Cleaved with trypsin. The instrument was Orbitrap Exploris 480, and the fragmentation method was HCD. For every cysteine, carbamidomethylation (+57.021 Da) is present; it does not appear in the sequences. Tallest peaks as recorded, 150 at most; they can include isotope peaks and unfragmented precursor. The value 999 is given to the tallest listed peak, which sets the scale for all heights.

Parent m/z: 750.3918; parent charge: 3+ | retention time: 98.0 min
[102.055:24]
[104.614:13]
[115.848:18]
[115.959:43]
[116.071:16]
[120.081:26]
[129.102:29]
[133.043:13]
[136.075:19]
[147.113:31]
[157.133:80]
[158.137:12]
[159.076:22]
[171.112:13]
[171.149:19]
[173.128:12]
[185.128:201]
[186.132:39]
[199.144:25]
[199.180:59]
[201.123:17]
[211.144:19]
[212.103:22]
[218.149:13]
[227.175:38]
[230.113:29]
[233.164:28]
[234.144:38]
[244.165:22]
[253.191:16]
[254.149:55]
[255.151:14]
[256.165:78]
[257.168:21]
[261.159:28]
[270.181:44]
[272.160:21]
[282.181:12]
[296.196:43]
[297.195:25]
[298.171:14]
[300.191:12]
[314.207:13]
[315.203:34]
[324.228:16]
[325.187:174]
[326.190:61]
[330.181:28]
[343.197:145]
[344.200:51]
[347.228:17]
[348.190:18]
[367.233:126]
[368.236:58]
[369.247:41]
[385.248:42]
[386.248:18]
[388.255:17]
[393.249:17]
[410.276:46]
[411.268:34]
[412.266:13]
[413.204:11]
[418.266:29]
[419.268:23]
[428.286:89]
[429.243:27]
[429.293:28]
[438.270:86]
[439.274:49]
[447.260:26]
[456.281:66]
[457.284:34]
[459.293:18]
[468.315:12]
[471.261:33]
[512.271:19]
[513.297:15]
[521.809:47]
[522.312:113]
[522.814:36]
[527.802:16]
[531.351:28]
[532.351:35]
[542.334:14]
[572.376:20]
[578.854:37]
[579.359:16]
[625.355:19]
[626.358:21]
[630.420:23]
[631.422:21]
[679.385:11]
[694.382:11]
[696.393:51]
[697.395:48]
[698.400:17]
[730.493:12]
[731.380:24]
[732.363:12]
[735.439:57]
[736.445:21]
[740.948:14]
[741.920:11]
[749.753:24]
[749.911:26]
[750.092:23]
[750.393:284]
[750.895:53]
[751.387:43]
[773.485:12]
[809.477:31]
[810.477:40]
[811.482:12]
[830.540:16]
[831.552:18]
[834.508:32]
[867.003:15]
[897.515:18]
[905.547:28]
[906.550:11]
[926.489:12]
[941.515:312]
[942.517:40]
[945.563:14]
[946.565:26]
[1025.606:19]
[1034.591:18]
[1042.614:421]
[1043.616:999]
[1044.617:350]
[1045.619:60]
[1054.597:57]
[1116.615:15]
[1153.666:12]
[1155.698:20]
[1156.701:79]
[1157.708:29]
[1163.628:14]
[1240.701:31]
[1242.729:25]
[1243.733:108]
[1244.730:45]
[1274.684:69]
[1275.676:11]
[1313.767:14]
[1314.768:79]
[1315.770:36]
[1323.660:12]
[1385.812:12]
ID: VVAVVGGGDTACEEAVYLAGLAK
P(correct): 0.90
Lower-ranked matches: nothing close
PTMs: only the fixed ones | Chemical formula: C98H161N25O33S | Mass error: +5.6 ppm | Share of listed intensity explained: 8% | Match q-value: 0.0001 | Order not shown by the fragments: G6-A11, G20-L21
Peak labels: y7+ = 735.439, b3+ = 270.181, b4+ = 369.247, y8+ = 834.508, y1+ = 147.113, y1-H2O+ = 129.102, y9+ = 905.547, b2+ = 199.144, imm. E = 102.055, y7+ 13C = 736.445, y6+ = 572.376, imm. Y = 136.075, a2+ = 171.149, y10+ = 1034.591, y5+ = 459.293, y4+ = 388.255, y2-NH3+ = 201.123, y11+ = 1163.628, y3-NH3+ = 314.207, y2+ = 218.149, imm. C(cam) = 133.043, b5+ = 468.315, y12+ = 1323.660, b11+ = 926.489, y9+ 13C = 906.550
Further peaks fit a co-eluting peptide: LAASLPDTVVLAISK/2 at m/z 749.45, with b2+ = 185.128, y2+ = 234.144, b3+ = 256.165, b4+ = 343.197, y3+ = 347.228, y4+ = 418.266, b5+ = 456.281, y5+ = 531.351, y6+ = 630.420, y9+ = 945.563, y10+ = 1042.614, y11+ = 1155.698, y12+ = 1242.729, y13+ = 1313.767